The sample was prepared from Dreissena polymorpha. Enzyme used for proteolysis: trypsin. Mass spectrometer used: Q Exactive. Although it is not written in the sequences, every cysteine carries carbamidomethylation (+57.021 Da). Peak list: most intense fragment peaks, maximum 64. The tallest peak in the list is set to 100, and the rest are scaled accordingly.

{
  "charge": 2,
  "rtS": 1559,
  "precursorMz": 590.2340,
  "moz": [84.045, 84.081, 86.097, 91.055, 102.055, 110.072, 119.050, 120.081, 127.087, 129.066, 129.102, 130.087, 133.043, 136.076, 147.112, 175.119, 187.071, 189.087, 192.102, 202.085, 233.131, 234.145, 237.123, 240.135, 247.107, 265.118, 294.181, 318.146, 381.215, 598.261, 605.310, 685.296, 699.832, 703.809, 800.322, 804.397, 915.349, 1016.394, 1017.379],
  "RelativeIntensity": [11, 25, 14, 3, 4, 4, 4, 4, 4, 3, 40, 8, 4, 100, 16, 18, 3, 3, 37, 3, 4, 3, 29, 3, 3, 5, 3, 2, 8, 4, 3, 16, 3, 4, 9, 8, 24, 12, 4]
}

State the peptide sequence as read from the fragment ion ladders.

A precursor at m/z 590.2340 with charge 2+ means a neutral mass of 1178.453 Da.

Reading from the C-terminal end, the y series starts at water plus a proton (19.018):
y1 147.112: +128.094 = K
y2 294.181: +147.069 = F
y3 381.215: +87.034 = S
y5 598.261: +217.046 = a gap that may be C(+57.02) + G (this step gives no order)
y6 685.296: +87.035 = S
y7 800.322: +115.026 = D
y8 915.349: +115.027 = D
y9 1016.394: +101.045 = T
The last y ion falls 163.07 short of MH+, which corresponds to Y

These steps get as far as YTDDS{217.046}SFK, leaving the gaps open.

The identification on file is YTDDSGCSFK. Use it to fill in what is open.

GC(cam) weighs 217.052, for the gap of 217.046.
The peptide's calculated mass is 1178.455 Da.

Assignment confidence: 99%
Matched peaks: immonium K-NH3 at 84.081 | immonium F at 120.081 | y1-H2O at 129.102 | y1-NH3 at 130.087 | immonium C(cam) at 133.043 | immonium Y at 136.076 | y1 at 147.112 | a2 at 237.123 | b2-H2O at 247.107 | b2 at 265.118 | y2 at 294.181 | y3 at 381.215 | y5 at 598.261 | y6 at 685.296 | y7 at 800.322 | y8 at 915.349 | y9 at 1016.394